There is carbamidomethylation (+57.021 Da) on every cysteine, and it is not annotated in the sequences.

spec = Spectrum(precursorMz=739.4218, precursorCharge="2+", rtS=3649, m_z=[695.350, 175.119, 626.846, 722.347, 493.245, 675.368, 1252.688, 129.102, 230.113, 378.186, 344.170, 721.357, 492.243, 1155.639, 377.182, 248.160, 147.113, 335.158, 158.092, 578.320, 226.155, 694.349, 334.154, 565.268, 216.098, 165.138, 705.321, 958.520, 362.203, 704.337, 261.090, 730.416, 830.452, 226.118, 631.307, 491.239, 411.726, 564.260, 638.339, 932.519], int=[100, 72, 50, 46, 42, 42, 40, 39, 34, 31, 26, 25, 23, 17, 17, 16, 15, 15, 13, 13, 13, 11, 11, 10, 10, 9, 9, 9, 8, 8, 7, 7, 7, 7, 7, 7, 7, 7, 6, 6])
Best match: KPPPEGNIVAQVTK (probable)
PTMs: none; Elemental formula: C66H112N18O20; Monoisotopic mass: 1476.8300 Da; Precursor mass error: -0.7 ppm; Intensity explained: 31%; Source protein: Solute carrier family 15 member 2 (Slc15a2, Q9ES07); Protein positions: 244-257; Taxon: Mus musculus
Assigned peaks: 129.102 [y1-H2O], 147.113 [y1], 226.155 [b2], 248.160 [y2], 578.320 [y11^2], 626.846 [y12^2], 675.368 [y13^2], 730.416 [parent-H2O^2], 932.519 [b9], 1155.639 [y11], 1252.688 [y12]

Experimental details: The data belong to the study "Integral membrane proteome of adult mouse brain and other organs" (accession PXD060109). Organism: Mus musculus. Conditions of this sample: genotype: wild type; material: kidney; extract: integral membrane fraction (carbonate-extracted); time: adult. Protein digestion was performed with trypsin.